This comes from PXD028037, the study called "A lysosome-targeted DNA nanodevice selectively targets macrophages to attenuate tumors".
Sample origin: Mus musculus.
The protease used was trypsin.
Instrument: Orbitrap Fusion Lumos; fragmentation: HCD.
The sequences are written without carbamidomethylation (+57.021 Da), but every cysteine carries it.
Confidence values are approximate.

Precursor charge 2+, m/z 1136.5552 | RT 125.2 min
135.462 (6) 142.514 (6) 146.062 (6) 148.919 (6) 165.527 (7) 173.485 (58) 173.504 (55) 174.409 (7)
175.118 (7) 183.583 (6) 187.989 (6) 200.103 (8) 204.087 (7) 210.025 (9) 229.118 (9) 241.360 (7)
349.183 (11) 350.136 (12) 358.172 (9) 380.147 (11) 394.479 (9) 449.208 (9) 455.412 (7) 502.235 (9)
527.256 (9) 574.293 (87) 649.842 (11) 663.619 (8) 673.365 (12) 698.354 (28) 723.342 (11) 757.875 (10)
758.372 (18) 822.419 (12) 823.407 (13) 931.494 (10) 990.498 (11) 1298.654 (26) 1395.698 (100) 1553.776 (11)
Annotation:
mz,ion
175.118,y(1)
200.103,b(2)
349.183,y(3)
350.136,SFD internal
574.293,y(5)
673.365,y(6)
698.354,y(13)^2
1298.654,y(12)
1395.698,y(13)
1553.776,y(15)
Putative peptide: AQSFDVASAPPAAEWAVPQSSR
Certainty: highly likely, 90%
Formula: C100H150N28O33
Calculated mass: 2271.0920 Da
Error: +1.7 ppm
Share of listed intensity explained: 45%
Bonds covered: 8 of 21
Observed mass: 2271.096 Da
Order not fixed by the main ion series: A1-Q2, S3-A7, S8-A9, P11-A16, P18-Q19